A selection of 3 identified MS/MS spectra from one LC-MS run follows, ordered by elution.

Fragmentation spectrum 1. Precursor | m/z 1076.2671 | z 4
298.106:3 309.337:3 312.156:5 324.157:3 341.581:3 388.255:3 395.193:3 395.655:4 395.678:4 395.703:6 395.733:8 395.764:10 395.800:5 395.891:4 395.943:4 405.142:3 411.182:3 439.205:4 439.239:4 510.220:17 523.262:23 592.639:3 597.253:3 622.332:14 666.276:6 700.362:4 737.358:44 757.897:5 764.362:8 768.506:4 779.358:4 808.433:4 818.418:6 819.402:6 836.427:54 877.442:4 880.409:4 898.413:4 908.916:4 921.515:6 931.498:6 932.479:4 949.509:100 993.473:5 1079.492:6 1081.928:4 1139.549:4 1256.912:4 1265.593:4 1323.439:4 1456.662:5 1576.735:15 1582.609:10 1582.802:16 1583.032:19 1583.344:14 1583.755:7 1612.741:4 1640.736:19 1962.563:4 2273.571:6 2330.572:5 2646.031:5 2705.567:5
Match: HSNALVDVLPPEADSSITMLQADEKPDVSYSDIGGM[Oxidation]DIQK (90%)
PTMs: oxidation on M36
Calculated mass: 4301.0355 Da
Explained intensity: 58%
Organism: Schistosoma mansoni
Residues whose order the peaks leave open: H1-L5, P10-K25, P26-D32, G34-D37, I38-K40
Peak identities:
298.106 3 n/a
309.337 3 n/a
312.156 5 internal PDV
324.157 3 internal PPE
341.581 3 n/a
388.255 3 y3
395.193 3 internal PPEA
395.655 4 n/a
395.678 4 n/a
395.703 6 n/a
395.733 8 n/a
395.764 10 n/a
395.800 5 n/a
395.891 4 n/a
395.943 4 n/a
405.142 3 n/a
411.182 3 n/a
439.205 4 n/a
439.239 4 n/a
510.220 17 internal PPEAD
523.262 23 b5
592.639 3 n/a
597.253 3 internal PPEADS
622.332 14 b6
666.276 6 n/a
700.362 4 y7-CH4SO
737.358 44 b7
757.897 5 n/a
764.362 8 y7
768.506 4 n/a
779.358 4 n/a
808.433 4 a8
818.418 6 b8-H2O
819.402 6 b8-NH3
836.427 54 b8
877.442 4 y8
880.409 4 n/a
898.413 4 n/a
908.916 4 n/a
921.515 6 a9
931.498 6 b9-H2O
932.479 4 b9-NH3
949.509 100 b9
993.473 5 n/a
1079.492 6 n/a
1081.928 4 n/a
1139.549 4 n/a
1256.912 4 n/a
1265.593 4 y12-CH4SO
1323.439 4 n/a
1456.662 5 n/a
1576.735 15 n/a
1582.609 10 n/a
1582.802 16 n/a
1583.032 19 n/a
1583.344 14 n/a
1583.755 7 n/a
1612.741 4 n/a
1640.736 19 y15
1962.563 4 n/a
2273.571 6 n/a
2330.572 5 n/a
2646.031 5 n/a
2705.567 5 n/a

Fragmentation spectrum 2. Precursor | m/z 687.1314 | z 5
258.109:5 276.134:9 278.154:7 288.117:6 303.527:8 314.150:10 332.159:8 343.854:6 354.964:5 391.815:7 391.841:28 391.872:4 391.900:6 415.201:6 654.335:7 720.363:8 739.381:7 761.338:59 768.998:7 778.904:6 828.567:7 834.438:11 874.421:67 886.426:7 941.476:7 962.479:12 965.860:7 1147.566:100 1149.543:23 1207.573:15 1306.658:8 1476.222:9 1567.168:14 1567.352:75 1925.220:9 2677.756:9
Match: FRC[Carbamidomethyl]PEALFQPSFLGMESAGVHETTFNSIMK (90%)
PTMs: carbamidomethylation on C3
Calculated mass: 3430.6148 Da
Explained intensity: 38%
Organism: Schistosoma mansoni
Residues whose order the peaks leave open: F1-A6, F8-Q9, P10-G19, H21-E22, F25-I28, M29-K30
Peak identities:
258.109 5 n/a
276.134 9 n/a
278.154 7 y2
288.117 6 internal ESA
303.527 8 n/a
314.150 10 internal PSF-H2O
332.159 8 internal PSF
343.854 6 n/a
354.964 5 n/a
391.815 7 n/a
391.841 28 n/a
391.872 4 n/a
391.900 6 n/a
415.201 6 n/a
654.335 7 n/a
720.363 8 n/a
739.381 7 y6
761.338 59 b6
768.998 7 n/a
778.904 6 n/a
828.567 7 n/a
834.438 11 n/a
874.421 67 b7
886.426 7 n/a
941.476 7 y8
962.479 12 n/a
965.860 7 n/a
1147.566 100 n/a
1149.543 23 b9
1207.573 15 y10
1306.658 8 y11
1476.222 9 y27-NH3 2+
1567.168 14 n/a
1567.352 75 n/a
1925.220 9 n/a
2677.756 9 n/a

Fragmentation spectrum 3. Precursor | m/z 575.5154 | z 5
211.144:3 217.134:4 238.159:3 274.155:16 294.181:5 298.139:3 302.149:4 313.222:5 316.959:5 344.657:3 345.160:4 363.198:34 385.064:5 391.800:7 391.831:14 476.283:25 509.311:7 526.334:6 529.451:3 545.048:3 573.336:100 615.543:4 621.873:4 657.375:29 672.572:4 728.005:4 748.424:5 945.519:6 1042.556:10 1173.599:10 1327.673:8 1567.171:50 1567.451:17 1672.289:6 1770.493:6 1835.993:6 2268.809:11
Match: KLAVNMVPFPRLHFFMPGFAPLTSR (90%)
PTMs: none
Calculated mass: 2872.5397 Da
Explained intensity: 52%
Residues whose order the peaks leave open: K1-A3, V4-N5, V7-M16, P17-A20, T23-R25
Peak identities:
211.144 3 internal PL
217.134 4 n/a
238.159 3 n/a
274.155 16 n/a
294.181 5 n/a
298.139 3 n/a
302.149 4 internal PGF
313.222 5 b3
316.959 5 n/a
344.657 3 n/a
345.160 4 internal VNM
363.198 34 y3
385.064 5 n/a
391.800 7 n/a
391.831 14 n/a
476.283 25 y4
509.311 7 b5-NH3
526.334 6 b5
529.451 3 n/a
545.048 3 n/a
573.336 100 y5
615.543 4 n/a
621.873 4 n/a
657.375 29 b6
672.572 4 n/a
728.005 4 n/a
748.424 5 internal PFPRLH
945.519 6 y9
1042.556 10 n/a
1173.599 10 n/a
1327.673 8 n/a
1567.171 50 n/a
1567.451 17 n/a
1672.289 6 n/a
1770.493 6 n/a
1835.993 6 n/a
2268.809 11 n/a

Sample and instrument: The sample originates from Schistosoma mansoni. Conditions of this sample: material: esophageal fragment; time: adult, 45 days after mouse infection. The protease here was trypsin.